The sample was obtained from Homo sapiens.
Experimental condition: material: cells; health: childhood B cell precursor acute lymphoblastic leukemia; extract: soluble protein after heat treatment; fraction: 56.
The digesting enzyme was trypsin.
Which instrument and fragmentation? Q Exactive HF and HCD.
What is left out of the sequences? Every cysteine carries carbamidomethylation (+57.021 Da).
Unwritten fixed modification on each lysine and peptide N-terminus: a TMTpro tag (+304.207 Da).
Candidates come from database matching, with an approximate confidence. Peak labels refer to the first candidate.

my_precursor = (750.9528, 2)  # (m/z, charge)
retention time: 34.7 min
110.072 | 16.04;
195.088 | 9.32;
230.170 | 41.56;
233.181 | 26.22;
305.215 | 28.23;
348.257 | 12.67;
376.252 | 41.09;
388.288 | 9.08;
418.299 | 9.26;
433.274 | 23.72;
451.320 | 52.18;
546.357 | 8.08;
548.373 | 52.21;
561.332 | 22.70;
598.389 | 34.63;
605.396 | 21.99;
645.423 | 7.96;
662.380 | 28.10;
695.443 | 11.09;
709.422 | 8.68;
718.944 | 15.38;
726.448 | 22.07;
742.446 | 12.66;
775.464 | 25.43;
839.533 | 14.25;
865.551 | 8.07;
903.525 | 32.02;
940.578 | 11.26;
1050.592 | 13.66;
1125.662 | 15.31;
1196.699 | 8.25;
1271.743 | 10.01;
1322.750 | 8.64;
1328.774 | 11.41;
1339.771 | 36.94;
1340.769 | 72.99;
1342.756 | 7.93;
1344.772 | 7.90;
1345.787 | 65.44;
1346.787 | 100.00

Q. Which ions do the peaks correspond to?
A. 451.32 -> y1 +K, 598.39 -> y2 +F, 726.45 -> y3 +Q, 839.53 -> y4 +L, 940.58 -> y5 +T, 1125.66 -> y7 +GQ, 376.25 -> b1 +A, 433.27 -> b2 +G, 561.33 -> b3 +Q, 662.38 -> b4 +T, 775.46 -> b5 +L, 903.53 -> b6 +Q, 1050.59 -> b7 +F, 709.42 -> y3-NH3, 348.26 -> a1, 742.45 -> p-NH3++, 305.22 -> tag ion

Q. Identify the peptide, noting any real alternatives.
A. AGQTLQFK 90%

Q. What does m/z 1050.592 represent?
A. The signal at m/z 1050.592 corresponds to b7, namely the first 7 residues (AGQTLQF), charge 1+.

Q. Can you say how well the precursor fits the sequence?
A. Error -3.1 ppm vs. calculated m/z 750.9551.

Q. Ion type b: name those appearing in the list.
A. b1, b2, b3, b4, b5, b6 and b7.